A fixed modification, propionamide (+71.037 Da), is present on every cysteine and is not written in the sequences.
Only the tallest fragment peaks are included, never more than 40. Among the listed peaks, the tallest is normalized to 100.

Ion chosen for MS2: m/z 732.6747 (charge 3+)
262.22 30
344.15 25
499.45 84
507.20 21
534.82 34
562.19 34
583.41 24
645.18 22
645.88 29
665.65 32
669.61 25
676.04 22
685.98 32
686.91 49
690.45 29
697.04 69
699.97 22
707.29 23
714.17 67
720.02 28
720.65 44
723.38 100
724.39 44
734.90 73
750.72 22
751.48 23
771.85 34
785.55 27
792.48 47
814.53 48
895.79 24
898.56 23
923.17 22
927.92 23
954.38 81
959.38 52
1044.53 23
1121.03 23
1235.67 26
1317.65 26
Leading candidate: RVEDGDIIVADDNFGCGSSR - 0.90
Precursor error: +5.0 ppm
Bonds covered: 7 of 19
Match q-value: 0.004
Source protein: 3-isopropylmalate dehydratase small subunit (leuD, A0A4P9C6G9)
Taxon: Eubacterium maltosivorans
Ion assignments:
* 262.22 = y2
* 499.45 = b9(2+)
* 507.20 = y9(2+)
* 534.82 = b10(2+)
* 583.41 = b11-H2O(2+)
* 707.29 = b13(2+)
* 785.55 = b7
* 895.79 = b16(2+)
* 898.56 = b8 or y8

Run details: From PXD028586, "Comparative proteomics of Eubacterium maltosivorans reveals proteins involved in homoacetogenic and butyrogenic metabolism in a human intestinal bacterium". Source species: Eubacterium maltosivorans. The sample: material: cells; time: late exponential phase. The protease here was trypsin. Acquisition: CID on LTQ Orbitrap. Fragment m/z values are accurate only to about 0.5.